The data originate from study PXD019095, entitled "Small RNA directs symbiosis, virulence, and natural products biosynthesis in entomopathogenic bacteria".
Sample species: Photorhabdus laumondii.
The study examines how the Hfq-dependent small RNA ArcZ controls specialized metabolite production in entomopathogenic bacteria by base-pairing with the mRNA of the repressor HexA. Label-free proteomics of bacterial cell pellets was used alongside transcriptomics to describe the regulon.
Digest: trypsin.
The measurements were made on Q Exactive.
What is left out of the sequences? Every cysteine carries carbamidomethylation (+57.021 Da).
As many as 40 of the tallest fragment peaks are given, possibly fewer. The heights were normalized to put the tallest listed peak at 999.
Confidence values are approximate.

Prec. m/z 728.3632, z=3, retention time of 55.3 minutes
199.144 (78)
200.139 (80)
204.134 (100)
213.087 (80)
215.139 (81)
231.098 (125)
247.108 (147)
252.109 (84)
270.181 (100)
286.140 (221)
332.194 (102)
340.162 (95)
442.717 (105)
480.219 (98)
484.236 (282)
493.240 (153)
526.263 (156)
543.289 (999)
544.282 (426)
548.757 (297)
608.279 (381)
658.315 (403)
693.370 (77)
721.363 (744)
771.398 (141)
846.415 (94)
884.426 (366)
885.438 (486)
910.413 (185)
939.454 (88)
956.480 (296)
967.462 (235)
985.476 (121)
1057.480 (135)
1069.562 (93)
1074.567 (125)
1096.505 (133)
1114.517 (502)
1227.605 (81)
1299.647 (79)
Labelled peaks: y2 +GK at 204.134; y3 +Q at 332.194; y5 +PN at 543.289; y6 +D at 658.315; y7 +I at 771.398; y8 +N at 885.438; y9 +A at 956.480; y10 +L at 1069.562; y12 +TE at 1299.647; b2 +HN at 252.109; b4 +LD at 480.219; b5 +Q at 608.279; b6 +L at 721.363; b7 +Y at 884.426; b7^2 at 442.717; b8 +T at 985.476; b8^2 at 493.240; b9 +E at 1114.517; b10 +L at 1227.605; y5-17 at 526.263; y9-17 at 939.454; b8-18 at 967.462; b8-18^2 at 484.236; b9-18 at 1096.505; b9-18^2 at 548.757; a6 at 693.370; int(DP) at 213.087; int(TE) at 231.098; int(PNQ) at 340.162
Sequence: HNLDQLYTELANIDPNQGK - 0.99
Modified residues: none | Precursor error: +1.1 ppm | Bond coverage: 14 of 18 | Protein: Outer membrane protein A (ompA, A0A6L9JDQ2) | Location: 255-273 | Organism: Photorhabdus laumondii